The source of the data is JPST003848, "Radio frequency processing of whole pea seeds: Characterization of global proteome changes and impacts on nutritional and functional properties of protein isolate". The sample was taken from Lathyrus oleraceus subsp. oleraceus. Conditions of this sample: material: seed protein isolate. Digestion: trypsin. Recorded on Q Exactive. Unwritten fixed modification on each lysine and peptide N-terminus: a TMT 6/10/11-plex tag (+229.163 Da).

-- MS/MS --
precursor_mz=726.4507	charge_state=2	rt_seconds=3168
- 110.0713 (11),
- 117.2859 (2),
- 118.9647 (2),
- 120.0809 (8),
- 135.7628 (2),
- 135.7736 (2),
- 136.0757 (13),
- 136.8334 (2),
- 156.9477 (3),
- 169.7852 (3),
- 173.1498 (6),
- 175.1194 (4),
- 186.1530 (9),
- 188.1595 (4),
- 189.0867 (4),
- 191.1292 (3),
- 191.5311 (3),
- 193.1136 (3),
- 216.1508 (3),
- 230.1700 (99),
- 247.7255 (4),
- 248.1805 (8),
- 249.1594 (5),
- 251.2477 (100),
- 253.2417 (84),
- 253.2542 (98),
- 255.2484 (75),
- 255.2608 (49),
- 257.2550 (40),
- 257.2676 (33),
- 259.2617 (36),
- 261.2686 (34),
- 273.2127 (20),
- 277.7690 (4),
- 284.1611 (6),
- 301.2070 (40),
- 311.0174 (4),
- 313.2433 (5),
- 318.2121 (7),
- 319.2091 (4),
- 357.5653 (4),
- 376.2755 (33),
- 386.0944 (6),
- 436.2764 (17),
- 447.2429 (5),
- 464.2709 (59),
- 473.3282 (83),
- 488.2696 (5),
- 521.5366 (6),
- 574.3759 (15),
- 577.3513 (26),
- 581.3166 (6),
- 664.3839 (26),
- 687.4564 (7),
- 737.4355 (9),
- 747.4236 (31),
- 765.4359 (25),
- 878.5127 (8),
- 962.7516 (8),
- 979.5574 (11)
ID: AYLSTITPK
Match confidence: 99%
Mods: only the fixed ones | Cleavages seen: 8 of 8 | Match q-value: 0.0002 | Observed mass: 1450.887 Da
Interpreted peaks: imm. Y at 136.0757; cleaved tag at 230.1700; a(1) at 273.2127; b(1) at 301.2070; y(1) at 376.2755; a(2) at 436.2764; b(2) at 464.2709; y(2) at 473.3282; y(3) at 574.3759; b(3) at 577.3513; b(4) at 664.3839; y(4) at 687.4564; a(5) at 737.4355; b(5)-H2O at 747.4236; b(5) at 765.4359; b(6) at 878.5127; b(7) at 979.5574